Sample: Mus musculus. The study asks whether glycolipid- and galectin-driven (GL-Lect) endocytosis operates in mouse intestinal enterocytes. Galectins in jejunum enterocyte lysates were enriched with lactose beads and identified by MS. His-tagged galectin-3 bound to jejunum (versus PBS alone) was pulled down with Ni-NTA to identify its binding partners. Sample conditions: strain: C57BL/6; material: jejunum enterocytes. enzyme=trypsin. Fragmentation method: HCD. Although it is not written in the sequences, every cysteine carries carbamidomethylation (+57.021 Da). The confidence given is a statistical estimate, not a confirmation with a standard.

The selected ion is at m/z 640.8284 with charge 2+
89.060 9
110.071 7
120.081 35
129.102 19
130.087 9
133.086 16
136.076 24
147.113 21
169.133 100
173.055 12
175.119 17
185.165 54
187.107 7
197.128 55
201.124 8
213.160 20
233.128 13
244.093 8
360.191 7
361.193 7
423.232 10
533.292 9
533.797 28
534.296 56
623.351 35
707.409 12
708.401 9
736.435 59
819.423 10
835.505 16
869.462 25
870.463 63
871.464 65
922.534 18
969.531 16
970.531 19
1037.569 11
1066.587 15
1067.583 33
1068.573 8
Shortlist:
1. GDADSVLSLTFR 0.99
Mods: none | Formula: C55H89N15O20 | Precursor mass error: +1.1 ppm | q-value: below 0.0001 | Source protein: Suppressor of tumorigenicity 14 protein homolog (St14, P56677) | Taxon: Mus musculus | Neutral mass: 1279.642 Da | Order taken from the database: G1-D2, S8-L9, T10-F11
Annotated peaks:
89.060 9 ?
110.071 7 ?
120.081 35 imm F
129.102 19 ?
130.087 9 ?
133.086 16 ?
136.076 24 ?
147.113 21 ?
169.133 100 ?
173.055 12 b(2)
175.119 17 y(1)
185.165 54 ?
187.107 7 ?
197.128 55 ?
201.124 8 ?
213.160 20 ?
233.128 13 ?
244.093 8 b(3)
360.191 7 ?
361.193 7 ?
423.232 10 y(3)
533.292 9 ?
533.797 28 ?
534.296 56 ?
623.351 35 y(5)
707.409 12 ?
708.401 9 ?
736.435 59 y(6)
819.423 10 ?
835.505 16 y(7)
869.462 25 ?
870.463 63 ?
871.464 65 ?
922.534 18 y(8)
969.531 16 ?
970.531 19 ?
1037.569 11 y(9)
1066.587 15 ?
1067.583 33 ?
1068.573 8 ?